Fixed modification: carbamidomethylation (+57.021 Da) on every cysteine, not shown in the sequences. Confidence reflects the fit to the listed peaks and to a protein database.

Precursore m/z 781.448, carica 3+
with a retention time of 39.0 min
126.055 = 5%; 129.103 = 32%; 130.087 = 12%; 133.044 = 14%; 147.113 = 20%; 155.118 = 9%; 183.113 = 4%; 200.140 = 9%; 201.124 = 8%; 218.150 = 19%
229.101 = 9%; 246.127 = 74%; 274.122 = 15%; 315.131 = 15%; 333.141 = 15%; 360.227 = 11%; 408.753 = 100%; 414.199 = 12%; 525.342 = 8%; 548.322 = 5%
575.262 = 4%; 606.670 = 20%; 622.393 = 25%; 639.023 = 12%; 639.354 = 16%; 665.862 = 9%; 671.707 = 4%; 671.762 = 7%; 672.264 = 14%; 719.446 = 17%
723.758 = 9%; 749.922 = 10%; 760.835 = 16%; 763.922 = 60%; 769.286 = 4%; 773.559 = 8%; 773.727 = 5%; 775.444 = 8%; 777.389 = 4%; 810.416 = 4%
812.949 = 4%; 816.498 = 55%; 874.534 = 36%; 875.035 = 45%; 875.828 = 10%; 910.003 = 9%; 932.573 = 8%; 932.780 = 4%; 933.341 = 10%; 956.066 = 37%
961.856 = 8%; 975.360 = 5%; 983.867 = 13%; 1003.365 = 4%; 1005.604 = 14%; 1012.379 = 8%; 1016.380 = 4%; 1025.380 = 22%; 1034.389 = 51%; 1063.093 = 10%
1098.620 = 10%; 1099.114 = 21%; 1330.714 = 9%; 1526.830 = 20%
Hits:
#1 SSGTVYPKRPEKPVPPPPPIAK [90%]
Chemical formula: C109H176N28O29
Theoretical neutral mass: 2341.3158 Da
Cleavages seen: 10 of 21
Marked peaks: 129.103 -> y(1)-H2O, 130.087 -> y(1)-NH3, 147.113 -> y(1), 200.140 -> y(2)-H2O, 201.124 -> y(2)-NH3, 218.150 -> y(2), 315.131 -> b(4)-H2O, 333.141 -> b(4), 360.227 -> y(7)++, 408.753 -> y(8)++, 414.199 -> b(5)-H2O, 525.342 -> y(5), 622.393 -> y(6), 665.862 -> b(12)++, 719.446 -> y(7), 763.922 -> b(14)++, 775.444 -> parent-H2O+++, 816.498 -> y(8), 874.534 -> y(16)++, 875.035 -> y(16)++ 13C, 956.066 -> y(17)++, 1005.604 -> y(18)++, 1063.093 -> b(20)++, 1098.620 -> b(21)++, 1099.114 -> b(21)++ 13C, 1330.714 -> b(12), 1526.830 -> b(14)

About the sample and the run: The sample was taken from Homo sapiens. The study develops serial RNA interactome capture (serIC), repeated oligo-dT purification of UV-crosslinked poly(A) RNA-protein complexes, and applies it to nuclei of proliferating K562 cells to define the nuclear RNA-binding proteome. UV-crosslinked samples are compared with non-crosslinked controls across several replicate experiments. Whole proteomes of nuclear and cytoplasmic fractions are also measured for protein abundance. Sample conditions: strain: K562; material: cytoplasmic fraction; extract: total protein; method: nanoLC-MS/MS Q Exactive Plus, data-dependent; fraction: unfractionated. Proteins were proteolysed with trypsin. Fragmentation: HCD.